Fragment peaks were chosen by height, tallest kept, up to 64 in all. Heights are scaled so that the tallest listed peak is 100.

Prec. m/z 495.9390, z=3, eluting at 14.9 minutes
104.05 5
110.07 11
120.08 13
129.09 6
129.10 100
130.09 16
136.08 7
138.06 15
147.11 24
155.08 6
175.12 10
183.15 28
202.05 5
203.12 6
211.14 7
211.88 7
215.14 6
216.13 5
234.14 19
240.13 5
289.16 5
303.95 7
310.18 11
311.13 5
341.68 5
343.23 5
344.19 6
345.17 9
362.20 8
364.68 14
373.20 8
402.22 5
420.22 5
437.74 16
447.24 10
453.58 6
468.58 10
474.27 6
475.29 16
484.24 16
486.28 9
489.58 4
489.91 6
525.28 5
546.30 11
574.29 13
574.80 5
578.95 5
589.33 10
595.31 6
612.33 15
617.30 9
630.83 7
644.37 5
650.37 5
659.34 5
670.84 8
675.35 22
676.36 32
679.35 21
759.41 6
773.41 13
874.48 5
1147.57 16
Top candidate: KPISADAKEVHYK
Certainty: confident, 99%
Could also be: nothing close
PTMs: none | Formula: C67H108N18O20 | Theoretical neutral mass: 1484.7987 Da | Error: -2.4 ppm | Cleavages seen: 10 of 12 | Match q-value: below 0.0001 | Observed mass: 1484.795 Da
Fragment annotation:
129.10 → y1-H2O
147.11 → y1
675.35 → y5
679.35 → y12^2+
1147.57 → y10
437.74 → y7^2+
484.24 → int. PISAD
130.09 → y1-NH3
612.33 → b6
574.29 → y10^2+
110.07 → imm H
310.18 → y2
546.30 → y4
447.24 → y3
670.84 → y12-NH3^2+
136.08 → imm Y
630.83 → y11^2+
595.31 → b6-NH3
402.22 → y6^2+
874.48 → y7
Probably mixed in: KKEFEM[Oxidation]SNLQSK (3+), giving y2 234.14, y3 362.20, y4 475.29, y5 589.33, y6 676.36

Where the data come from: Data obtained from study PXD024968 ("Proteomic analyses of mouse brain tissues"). The sample derives from Mus musculus. Digestion of the proteins employed trypsin. Measured on Q Exactive HF (HCD).